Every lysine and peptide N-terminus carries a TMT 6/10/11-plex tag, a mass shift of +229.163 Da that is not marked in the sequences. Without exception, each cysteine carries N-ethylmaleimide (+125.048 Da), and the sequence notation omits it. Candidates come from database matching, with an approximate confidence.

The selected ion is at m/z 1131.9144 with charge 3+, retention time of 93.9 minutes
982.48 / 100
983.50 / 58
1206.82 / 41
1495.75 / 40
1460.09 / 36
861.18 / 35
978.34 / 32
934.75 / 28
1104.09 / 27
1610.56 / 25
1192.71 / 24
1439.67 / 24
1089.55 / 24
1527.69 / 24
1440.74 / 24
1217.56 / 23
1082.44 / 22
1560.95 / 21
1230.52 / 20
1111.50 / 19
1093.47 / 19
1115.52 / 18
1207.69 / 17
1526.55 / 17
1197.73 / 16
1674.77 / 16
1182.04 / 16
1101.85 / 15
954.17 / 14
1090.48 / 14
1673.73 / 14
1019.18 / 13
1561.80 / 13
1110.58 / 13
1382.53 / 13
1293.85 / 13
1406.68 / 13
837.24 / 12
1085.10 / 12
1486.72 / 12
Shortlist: no reliable match

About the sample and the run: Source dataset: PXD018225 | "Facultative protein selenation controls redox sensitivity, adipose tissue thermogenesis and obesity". Source species: Mus musculus. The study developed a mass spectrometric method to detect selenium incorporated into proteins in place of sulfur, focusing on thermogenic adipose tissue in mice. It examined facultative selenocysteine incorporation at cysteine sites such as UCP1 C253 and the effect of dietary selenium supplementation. The proteins underwent trypsin digestion. Spectra were acquired by CID fragmentation; the instrument was LTQ Orbitrap Velos. Fragment tolerance: 0.5 m/z.